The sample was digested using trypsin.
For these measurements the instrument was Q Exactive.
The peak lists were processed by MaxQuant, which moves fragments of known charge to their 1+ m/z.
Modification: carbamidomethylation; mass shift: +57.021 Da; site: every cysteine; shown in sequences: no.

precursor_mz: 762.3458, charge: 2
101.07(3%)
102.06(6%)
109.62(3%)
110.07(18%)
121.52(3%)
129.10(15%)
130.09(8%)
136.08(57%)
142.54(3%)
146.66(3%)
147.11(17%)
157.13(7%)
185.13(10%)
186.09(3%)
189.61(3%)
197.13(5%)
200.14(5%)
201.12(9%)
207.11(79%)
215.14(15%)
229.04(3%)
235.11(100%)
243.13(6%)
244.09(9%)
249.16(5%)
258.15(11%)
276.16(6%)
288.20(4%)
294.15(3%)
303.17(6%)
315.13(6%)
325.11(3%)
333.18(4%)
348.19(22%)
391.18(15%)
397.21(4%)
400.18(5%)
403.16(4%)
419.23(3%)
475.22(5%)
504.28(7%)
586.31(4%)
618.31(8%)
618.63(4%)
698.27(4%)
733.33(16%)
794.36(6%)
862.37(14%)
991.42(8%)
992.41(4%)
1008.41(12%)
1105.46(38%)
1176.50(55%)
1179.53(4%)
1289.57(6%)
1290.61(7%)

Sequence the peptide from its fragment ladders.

The precursor is at m/z 762.3458, its charge is 2+, and its neutral mass is 1522.677 Da.

y-ion series, C-terminus onward, starting at 19.018 (water plus a proton):
y1 147.11: +128.09 = K
y2 276.16: +129.05 = E
y3 391.18: +115.02 = D
y5 618.31: +227.13 = a gap that fits A + R, or L/I + N, or Q + V (order open)
y6 733.33: +115.02 = D
y7 862.37: +129.04 = E
y8 991.42: +129.05 = E
y9 1105.46: +114.04 = N
y10 1176.50: +71.04 = A
y11 1289.57: +113.07 = L/I
The whole peptide (MH+) lies 234.11 above the last y ion, matching a gap that fits A + Y, or F + S, or H + P (order open)

b ladder as read from the N-terminus, with a proton (1.007) as the base:
b2 235.11: +234.10 = a gap that fits A + Y, or F + S, or H + P (order open)
b3 348.19: +113.08 = L/I
b4 419.23: +71.04 = A

Result: [gap 234.10]LANEED[gap 227.13]DEK, incomplete where a mass is shown. L is written for L/I.

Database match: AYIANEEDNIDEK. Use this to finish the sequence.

234.10 = AY (calculated 234.100)
227.13 = NI (calculated 227.127)
The peptide's calculated mass is 1522.679 Da.

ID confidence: 99%
Annotation:
Imm-E 102.06
y1-H2O 129.10
y1-NH3 130.09
Imm-Y 136.08
y1 147.11
internal IA-CO 157.13
internal IA 185.13
internal AN 186.09
a2 207.11
b2 235.11
internal NE 244.09
y2-H2O 258.15
y2 276.16
internal ANE 315.13
b3 348.19
y3 391.18
b4 419.23
y5 618.31
y6 733.33
y7 862.37
y8 991.42
y9 1105.46
y10 1176.50
y11 1289.57